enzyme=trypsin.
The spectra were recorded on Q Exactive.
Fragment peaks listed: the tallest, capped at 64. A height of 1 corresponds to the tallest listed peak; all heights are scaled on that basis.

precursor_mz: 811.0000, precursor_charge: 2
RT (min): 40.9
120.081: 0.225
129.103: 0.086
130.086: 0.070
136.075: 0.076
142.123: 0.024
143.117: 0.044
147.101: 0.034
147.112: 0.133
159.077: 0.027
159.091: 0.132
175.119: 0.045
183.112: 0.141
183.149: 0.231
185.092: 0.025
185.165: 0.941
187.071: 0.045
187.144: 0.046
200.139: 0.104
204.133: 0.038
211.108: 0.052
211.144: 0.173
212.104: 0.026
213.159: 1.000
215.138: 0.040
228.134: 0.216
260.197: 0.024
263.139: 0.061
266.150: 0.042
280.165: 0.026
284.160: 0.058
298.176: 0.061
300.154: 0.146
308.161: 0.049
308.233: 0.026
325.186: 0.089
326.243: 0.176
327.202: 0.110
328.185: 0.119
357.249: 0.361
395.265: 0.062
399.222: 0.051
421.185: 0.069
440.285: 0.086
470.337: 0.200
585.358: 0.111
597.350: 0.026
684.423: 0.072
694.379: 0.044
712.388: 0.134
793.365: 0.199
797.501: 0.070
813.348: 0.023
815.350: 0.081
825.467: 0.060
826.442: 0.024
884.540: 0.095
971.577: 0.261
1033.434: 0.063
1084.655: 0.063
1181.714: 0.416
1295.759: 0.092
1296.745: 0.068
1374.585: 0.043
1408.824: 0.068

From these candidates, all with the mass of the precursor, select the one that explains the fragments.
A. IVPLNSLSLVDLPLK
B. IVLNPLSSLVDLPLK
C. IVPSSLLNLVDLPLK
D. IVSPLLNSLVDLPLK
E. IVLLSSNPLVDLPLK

IVLNPLSSLVDLPLK (B).

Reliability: 0.99
Marked peaks: b2 = 213.159, a2 = 185.165, y11 = 1181.714, y3 = 357.249, y9 = 971.577, PL-CO internal = 183.149, LN internal = 228.134, y4 = 470.337, b3 = 326.243, PL internal = 211.144, y1 = 147.112, LVD internal = 328.185, y5 = 585.358, VLN internal = 327.202, LN-CO internal = 200.139, y8 = 884.540, y12 = 1295.759, LNP internal = 325.186, b4 = 440.285, y1-H2O = 129.103, y6 = 684.423, y7 = 797.501, y1-NH3 = 130.086, y13 = 1408.824, y10 = 1084.655, PLS internal = 298.176, b3-H2O = 308.233, NP internal = 212.104, PLS-H2O internal = 280.165, y2 = 260.197